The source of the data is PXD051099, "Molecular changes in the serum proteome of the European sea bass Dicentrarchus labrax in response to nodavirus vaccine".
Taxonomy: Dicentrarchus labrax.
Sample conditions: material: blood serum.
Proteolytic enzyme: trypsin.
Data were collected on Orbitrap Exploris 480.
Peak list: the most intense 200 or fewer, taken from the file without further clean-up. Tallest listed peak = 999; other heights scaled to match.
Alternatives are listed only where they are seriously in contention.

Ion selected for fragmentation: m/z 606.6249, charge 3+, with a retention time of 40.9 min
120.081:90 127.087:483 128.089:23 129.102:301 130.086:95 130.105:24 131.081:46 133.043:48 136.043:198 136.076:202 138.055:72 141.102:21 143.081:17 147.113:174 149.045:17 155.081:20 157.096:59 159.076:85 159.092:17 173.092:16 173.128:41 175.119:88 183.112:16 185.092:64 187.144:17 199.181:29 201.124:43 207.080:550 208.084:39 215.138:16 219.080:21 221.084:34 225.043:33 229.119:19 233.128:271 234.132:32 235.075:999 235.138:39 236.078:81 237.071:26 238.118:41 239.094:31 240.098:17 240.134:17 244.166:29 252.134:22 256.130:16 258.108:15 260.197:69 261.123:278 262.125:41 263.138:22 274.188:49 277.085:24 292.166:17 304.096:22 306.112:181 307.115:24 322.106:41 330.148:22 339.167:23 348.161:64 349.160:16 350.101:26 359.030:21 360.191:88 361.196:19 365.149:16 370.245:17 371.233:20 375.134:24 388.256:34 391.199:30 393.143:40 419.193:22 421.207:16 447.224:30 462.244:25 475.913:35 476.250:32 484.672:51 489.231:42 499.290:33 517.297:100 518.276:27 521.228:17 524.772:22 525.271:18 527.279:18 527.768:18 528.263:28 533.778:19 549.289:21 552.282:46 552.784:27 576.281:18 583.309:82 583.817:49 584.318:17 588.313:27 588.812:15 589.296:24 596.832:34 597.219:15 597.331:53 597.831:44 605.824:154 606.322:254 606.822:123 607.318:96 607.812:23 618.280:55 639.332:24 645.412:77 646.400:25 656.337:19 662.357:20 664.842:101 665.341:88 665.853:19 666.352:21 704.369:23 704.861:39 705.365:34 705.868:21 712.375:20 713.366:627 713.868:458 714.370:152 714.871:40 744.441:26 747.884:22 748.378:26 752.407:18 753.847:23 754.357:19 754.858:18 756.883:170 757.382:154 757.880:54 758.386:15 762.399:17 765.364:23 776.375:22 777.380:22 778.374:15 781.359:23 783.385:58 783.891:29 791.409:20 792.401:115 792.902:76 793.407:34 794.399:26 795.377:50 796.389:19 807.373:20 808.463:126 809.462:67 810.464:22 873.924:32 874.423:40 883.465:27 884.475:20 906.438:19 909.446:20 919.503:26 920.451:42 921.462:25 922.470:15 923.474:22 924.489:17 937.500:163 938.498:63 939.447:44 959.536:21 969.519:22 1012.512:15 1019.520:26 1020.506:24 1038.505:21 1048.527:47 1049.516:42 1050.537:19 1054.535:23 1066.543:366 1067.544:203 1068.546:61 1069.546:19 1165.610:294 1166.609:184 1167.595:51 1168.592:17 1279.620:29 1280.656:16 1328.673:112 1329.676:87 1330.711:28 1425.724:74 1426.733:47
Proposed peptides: {"AM[Dioxidation]ASPYVEEYKEQLK": "high, 90%"}
Modifications: dioxidation on M2; Precursor error: -1.3 ppm; Share of listed intensity explained: 66%; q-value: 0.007; Measured neutral mass: 1816.853 Da
Marked peaks: 129.10 -> y1-H2O, 130.09 -> y1-NH3, 130.11 -> y1-H2O isotope, 131.08 -> int. AS-CO, 136.08 -> imm Y, 147.11 -> y1, 157.10 -> int. SP-CO, 159.08 -> int. AS, 185.09 -> int. SP, 201.12 -> int. VE-CO, 207.08 -> a2, 208.08 -> a2 isotope, 229.12 -> int. VE, 233.13 -> int. PY-CO, 234.13 -> int. PY-CO isotope, 235.08 -> b2, 236.08 -> b2 isotope, 238.12 -> int. ASP-H2O, 240.10 -> int. EQ-H2O, 256.13 -> int. ASP, 258.11 -> int. EQ, 260.20 -> y2, 261.12 -> int. PY, 262.13 -> int. PY isotope, 263.14 -> int. YV, 292.17 -> int. YK, 304.10 -> int. M[Dioxidation]AS-H2O, 306.11 -> b3, 307.12 -> b3 isotope, 322.11 -> int. M[Dioxidation]AS, 360.19 -> int. PYV, 361.20 -> int. PYV isotope, 365.15 -> a4, 370.25 -> y3-H2O, 371.23 -> y3-NH3, 375.13 -> b4-H2O, 388.26 -> y3, 393.14 -> b4, 419.19 -> int. ASPY, 421.21 -> int. EYK, 447.22 -> int. SPYV, 489.23 -> int. PYVE, 499.29 -> y4-H2O, 517.30 -> y4, 521.23 -> int. YVEE, 524.77 -> y8-H2O++, 525.27 -> y8-H2O++ isotope, 533.78 -> y8++, 583.31 -> y9++, 618.28 -> int. PYVEE, 664.84 -> y10++, 665.34 -> y10++ isotope, 713.37 -> y11++, 713.87 -> y11++ isotope, 714.37 -> y11++ 2nd isotope, 714.87 -> y11++ 3rd isotope, 747.88 -> y12-H2O++, 756.88 -> y12++, 757.38 -> y12++ isotope, 757.88 -> y12++ 2nd isotope, 758.39 -> y12++ 3rd isotope, 792.40 -> y13++, 792.90 -> y13++ isotope, 793.41 -> y13++ 2nd isotope, 808.46 -> y6, 809.46 -> y6 isotope, 810.46 -> y6 2nd isotope, 873.92 -> y14++, 874.42 -> y14++ isotope, 937.50 -> y7, 938.50 -> y7 isotope, 1048.53 -> y8-H2O, 1049.52 -> y8-NH3, 1066.54 -> y8, 1067.54 -> y8 isotope, 1068.55 -> y8 2nd isotope, 1069.55 -> y8 3rd isotope, 1165.61 -> y9, 1166.61 -> y9 isotope, 1328.67 -> y10, 1329.68 -> y10 isotope, 1425.72 -> y11, 1426.73 -> y11 isotope